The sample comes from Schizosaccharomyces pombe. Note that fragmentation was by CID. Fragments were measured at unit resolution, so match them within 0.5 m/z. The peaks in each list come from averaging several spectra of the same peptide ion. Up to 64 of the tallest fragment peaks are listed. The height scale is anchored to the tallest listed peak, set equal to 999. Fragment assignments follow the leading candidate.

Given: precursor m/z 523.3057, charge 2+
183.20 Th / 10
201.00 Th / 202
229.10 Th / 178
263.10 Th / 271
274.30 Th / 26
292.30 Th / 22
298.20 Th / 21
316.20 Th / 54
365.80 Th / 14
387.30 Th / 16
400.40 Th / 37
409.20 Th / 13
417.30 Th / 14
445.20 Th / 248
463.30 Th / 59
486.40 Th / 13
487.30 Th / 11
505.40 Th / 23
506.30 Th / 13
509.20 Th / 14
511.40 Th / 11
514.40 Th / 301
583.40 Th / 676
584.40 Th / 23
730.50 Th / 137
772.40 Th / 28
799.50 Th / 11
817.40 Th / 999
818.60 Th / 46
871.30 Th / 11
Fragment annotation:
* 274.30 = y2
* 387.30 = y3
* 583.40 = y5
* 292.30 = y5^2+
* 730.50 = y6
* 817.40 = y7
* 229.10 = b2
* 316.20 = b3
* 463.30 = b4
* 772.40 = b7
* 799.50 = y7-H2O
* 400.40 = y7-H2O^2+
* 298.20 = b3-H2O
* 445.20 = b4-H2O
* 201.00 = a2
* 514.40 = prec-H2O^2+
* 584.40 = y5 isotope
* 818.60 = y7 isotope
Assignment: DISFPVIVR
Certainty: secure
Modifications: none
Formula: C49H80N12O13
Calculated mass: 1044.5968 Da
Share of listed intensity explained: 88%
Bond coverage: 5 of 8
Protein match: Multifunctional protein ura1 (ura1, Q09794)